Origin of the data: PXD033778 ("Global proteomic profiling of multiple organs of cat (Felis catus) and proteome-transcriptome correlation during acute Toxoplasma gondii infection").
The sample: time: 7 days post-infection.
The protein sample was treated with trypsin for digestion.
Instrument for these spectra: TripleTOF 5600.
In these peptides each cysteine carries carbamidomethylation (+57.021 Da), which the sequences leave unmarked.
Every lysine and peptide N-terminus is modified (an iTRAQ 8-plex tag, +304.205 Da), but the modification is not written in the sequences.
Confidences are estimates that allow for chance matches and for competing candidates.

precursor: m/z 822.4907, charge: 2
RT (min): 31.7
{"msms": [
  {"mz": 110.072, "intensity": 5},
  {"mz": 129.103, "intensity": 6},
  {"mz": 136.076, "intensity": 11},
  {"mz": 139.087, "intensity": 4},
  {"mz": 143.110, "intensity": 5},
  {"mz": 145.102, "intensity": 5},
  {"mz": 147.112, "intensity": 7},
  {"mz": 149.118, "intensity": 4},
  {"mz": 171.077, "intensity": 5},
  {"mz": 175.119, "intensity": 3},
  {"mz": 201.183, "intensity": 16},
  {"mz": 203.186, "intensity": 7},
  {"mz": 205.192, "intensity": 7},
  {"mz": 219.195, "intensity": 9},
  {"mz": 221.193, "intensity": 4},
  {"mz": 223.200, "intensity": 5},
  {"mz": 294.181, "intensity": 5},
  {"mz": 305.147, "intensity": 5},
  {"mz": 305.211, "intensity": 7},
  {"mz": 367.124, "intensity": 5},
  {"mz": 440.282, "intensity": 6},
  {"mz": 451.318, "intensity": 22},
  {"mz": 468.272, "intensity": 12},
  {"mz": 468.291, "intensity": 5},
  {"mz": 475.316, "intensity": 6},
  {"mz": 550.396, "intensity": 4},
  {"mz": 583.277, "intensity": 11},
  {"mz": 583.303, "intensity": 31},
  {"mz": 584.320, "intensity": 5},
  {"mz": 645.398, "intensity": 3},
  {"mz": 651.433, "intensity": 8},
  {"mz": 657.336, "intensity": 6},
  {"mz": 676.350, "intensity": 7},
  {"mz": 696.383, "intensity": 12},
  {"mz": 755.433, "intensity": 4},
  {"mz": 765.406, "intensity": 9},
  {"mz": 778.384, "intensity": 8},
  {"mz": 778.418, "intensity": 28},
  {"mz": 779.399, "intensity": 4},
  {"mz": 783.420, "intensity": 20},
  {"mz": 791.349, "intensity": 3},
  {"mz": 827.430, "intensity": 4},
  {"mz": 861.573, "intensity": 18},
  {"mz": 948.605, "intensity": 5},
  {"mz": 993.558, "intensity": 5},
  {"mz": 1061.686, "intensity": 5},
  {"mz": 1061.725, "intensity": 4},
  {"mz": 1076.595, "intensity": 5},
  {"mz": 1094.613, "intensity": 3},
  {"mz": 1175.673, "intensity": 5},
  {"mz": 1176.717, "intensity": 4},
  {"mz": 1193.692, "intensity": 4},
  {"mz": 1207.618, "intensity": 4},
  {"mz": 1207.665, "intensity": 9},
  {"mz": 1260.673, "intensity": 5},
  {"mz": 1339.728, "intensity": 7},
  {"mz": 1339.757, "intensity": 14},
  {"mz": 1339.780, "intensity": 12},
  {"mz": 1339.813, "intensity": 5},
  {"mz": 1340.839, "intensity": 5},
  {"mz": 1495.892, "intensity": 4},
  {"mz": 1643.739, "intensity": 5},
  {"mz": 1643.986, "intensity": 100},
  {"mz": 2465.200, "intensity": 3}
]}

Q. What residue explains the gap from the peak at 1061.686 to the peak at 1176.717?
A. The spacing comes out at 115.031. That corresponds to aspartate (D), residue mass 115.027.

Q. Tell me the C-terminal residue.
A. Lysine, i.e. K.

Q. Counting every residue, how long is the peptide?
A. The peptide has 9 residues.

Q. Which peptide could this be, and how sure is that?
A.
  YDLSPITVK - secure, 99%

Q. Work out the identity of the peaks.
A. 136.076: imm(Y) | 305.211: cleaved tag | 440.282: a1 | 451.318: y1 | 468.272: b1 | 550.396: y2 | 583.303: b2 | 651.433: y3 | 696.383: b3 | 765.406: b4-H2O | 783.420: b4 | 861.573: y5 | 948.605: y6 | 993.558: b6 | 1061.686: y7 | 1076.595: b7-H2O | 1094.613: b7 | 1175.673: b8-H2O | 1176.717: y8 | 1193.692: b8 | 1643.986: prec

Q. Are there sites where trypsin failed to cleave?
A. None.